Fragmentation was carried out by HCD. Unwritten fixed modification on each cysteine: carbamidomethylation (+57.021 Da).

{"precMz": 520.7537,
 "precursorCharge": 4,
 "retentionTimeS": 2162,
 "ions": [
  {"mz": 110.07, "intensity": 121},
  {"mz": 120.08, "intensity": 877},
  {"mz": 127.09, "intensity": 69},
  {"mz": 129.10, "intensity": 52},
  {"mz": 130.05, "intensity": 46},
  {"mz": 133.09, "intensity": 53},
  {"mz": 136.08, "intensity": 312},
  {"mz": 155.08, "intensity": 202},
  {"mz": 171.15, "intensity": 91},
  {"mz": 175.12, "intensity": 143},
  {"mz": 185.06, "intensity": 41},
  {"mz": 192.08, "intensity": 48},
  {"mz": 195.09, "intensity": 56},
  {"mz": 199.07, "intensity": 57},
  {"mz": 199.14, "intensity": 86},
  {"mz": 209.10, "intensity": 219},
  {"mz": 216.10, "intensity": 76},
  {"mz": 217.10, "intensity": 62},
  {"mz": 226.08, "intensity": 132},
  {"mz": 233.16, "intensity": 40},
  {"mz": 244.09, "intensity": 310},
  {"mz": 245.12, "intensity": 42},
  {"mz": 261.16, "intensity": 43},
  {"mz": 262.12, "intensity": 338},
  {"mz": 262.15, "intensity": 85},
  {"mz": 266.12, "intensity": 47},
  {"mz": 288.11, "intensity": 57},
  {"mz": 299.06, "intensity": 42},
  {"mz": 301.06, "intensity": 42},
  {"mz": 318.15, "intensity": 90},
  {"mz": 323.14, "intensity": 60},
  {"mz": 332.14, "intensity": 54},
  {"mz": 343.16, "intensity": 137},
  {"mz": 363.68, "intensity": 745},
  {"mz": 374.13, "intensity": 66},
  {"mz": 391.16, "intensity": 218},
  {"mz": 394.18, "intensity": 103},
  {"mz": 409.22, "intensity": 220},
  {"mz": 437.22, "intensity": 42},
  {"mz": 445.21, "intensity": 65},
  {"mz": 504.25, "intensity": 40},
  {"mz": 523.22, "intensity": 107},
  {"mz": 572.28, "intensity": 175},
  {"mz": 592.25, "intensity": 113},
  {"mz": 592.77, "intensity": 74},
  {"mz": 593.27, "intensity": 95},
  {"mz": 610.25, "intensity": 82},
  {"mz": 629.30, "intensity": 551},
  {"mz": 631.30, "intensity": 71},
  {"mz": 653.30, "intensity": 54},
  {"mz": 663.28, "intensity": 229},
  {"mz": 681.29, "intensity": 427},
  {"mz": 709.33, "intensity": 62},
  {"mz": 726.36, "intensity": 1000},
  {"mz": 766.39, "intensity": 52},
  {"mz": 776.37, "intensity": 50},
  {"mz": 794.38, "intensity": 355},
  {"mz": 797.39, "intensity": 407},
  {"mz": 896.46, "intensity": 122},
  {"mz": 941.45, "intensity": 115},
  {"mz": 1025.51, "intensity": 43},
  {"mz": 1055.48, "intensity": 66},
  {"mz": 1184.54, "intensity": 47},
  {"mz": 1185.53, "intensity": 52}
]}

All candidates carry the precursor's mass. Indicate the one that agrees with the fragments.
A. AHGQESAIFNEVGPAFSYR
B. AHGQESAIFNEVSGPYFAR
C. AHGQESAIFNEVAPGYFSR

Answer: C
Per candidate, the matched b and y ions number 17 for A, 16 for B and 22 for C.

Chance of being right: 0.99
What each peak is:
- y1, 175.12
- y2, 262.15
- y3, 409.22
- y4, 572.28
- y5, 629.30
- y6, 726.36
- y6²⁺, 363.68
- y7, 797.39
- y8, 896.46
- y9, 1025.51
- b2, 209.10
- b3, 266.12
- b4, 394.18
- b5, 523.22
- b5²⁺, 262.12
- b6, 610.25
- b7, 681.29
- b8, 794.38
- b9, 941.45
- b10, 1055.48
- b11, 1184.54
- b11²⁺, 592.77
- y2-NH3, 245.12
- y6-NH3, 709.33
- y9-H2O²⁺, 504.25
- b6-H2O, 592.25
- b7-H2O, 663.28
- b7-H2O²⁺, 332.14
- b8-H2O, 776.37
- a7, 653.30
- a8, 766.39
- int. PG-CO, 127.09
- int. PG, 155.08
- int. HG, 195.09
- int. NE-CO, 216.10
- int. NE-H2O, 226.08
- int. IF-CO, 233.16
- int. NE, 244.09
- int. IF, 261.16
- int. PGY, 318.15
- int. HGQ, 323.14
- int. NEV, 343.16
- int. FNE, 391.16
- Imm-H, 110.07
- Imm-F, 120.08
- Imm-Y, 136.08
- b11 M+1, 1185.53